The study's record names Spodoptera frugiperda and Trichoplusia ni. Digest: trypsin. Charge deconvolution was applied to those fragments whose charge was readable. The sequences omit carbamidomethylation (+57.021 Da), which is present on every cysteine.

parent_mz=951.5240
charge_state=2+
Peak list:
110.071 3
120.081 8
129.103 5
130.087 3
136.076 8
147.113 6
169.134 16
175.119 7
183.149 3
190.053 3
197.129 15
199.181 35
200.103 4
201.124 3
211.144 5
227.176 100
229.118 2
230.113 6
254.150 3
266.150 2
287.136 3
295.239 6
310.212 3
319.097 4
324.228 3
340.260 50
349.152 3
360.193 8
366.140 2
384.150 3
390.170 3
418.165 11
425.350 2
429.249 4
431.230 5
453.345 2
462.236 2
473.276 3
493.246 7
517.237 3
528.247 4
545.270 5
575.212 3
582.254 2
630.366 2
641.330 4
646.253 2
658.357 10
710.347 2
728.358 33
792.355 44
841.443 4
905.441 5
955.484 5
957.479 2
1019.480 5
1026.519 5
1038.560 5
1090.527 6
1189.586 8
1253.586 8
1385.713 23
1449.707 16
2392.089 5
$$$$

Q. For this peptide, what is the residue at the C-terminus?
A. Lysine, written K.

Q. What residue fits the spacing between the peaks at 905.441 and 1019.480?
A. The spacing comes out at 114.039. That corresponds to asparagine (N), residue mass 114.043.

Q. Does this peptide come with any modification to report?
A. Modified: yes (oxidation on M14).

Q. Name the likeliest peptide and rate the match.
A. LIILPVYANLPSDM[Oxidation]QAK
How sure: high

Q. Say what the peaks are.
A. 129.103 y1-H2O; 130.087 y1-NH3; 136.076 imm(Y); 147.113 y1; 169.134 internal PV-CO; 183.149 internal LP-CO; 197.129 internal PV; 199.181 a2; 200.103 internal QA; 201.124 y2-NH3; 211.144 internal LP; 227.176 b2; 310.212 internal LPV; 324.228 internal ILP; 340.260 b3; 349.152 internal YAN; 360.193 internal PVY; 425.350 a4; 429.249 y4-CH4SO; 431.230 internal PVYA; 453.345 b4; 462.236 internal YANL; 473.276 internal LPVY; 493.246 y4; 545.270 internal PVYAN; 575.212 internal PSDM[Oxidation]Q; 646.253 internal PSDM[Oxidation]QA; 658.357 internal PVYANL; 728.358 y7-CH4SO; 792.355 y7; 841.443 y8-CH4SO; 905.441 y8; 955.484 y9-CH4SO; 1019.480 y9; 1026.519 y10-CH4SO; 1090.527 y10; 1189.586 y11-CH4SO; 1253.586 y11; 1385.713 y13-CH4SO; 1449.707 y13

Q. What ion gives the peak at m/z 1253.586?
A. The annotation at m/z 1253.586 is y11, which stands for the last 11 residues (YANLPSDMQAK), charge 1+.

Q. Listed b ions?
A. b2, b3 and b4.